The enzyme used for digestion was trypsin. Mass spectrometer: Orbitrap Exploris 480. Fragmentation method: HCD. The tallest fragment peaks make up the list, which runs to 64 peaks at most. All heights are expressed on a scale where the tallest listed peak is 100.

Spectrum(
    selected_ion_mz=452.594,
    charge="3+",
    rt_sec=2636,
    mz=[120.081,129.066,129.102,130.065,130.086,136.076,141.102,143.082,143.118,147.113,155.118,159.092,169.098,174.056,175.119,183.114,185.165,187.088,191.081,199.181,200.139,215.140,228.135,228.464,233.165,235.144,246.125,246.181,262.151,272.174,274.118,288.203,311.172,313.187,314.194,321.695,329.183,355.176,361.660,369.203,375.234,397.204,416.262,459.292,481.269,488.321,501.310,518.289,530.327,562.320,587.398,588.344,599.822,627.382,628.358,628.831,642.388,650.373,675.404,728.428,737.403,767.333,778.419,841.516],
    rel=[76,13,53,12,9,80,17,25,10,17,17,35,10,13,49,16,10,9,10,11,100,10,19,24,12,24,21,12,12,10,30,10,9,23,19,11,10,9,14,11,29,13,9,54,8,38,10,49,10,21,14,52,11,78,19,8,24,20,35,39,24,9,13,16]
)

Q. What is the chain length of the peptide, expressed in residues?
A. It contains 13 residues.

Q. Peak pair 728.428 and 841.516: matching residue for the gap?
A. Subtraction gives 113.088, which matches the residue mass of leucine or isoleucine (L/I) (113.084).

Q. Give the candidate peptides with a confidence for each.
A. AAVSWLTPAPSKK (very high, 99%)

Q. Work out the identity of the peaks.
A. 147.11 = y1 | 459.29 = y4 | 530.33 = y5 | 627.38 = y6 | 314.19 = y6++ | 728.43 = y7 | 841.52 = y8 | 143.08 = b2 | 329.18 = b4 | 129.10 = y1-H2O | 130.09 = y1-NH3 | 311.17 = b4-H2O | 313.19 = int. PSK | 159.09 = immonium W